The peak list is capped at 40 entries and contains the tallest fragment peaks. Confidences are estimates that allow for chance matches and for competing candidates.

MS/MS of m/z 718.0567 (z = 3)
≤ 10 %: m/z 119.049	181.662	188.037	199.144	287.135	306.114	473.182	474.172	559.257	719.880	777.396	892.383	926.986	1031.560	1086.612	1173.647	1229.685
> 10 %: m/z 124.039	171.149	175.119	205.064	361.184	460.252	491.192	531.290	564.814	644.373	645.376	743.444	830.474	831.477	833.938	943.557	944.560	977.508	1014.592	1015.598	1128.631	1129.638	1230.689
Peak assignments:
171.15 → a2
175.12 → y1
199.14 → b2
719.88 → y14^2
777.40 → y15^2
833.94 → y16^2
926.99 → y18^2
977.51 → y19^2
1086.61 → y10
1173.65 → y11
Best candidate: VVTSVIDAGHSYGHSLLLAGR
Estimated confidence: highly likely
Modifications: none | Molecular formula: C95H154N28O29 | Calculated mass: 2151.1437 Da | Mass error: +2.1 ppm | Measured neutral mass: 2151.148 Da

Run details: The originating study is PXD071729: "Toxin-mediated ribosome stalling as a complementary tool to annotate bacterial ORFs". The sample comes from Mycobacterium tuberculosis H37Rv. The protein sample was treated with trypsin for digestion. Data acquired on Orbitrap Eclipse.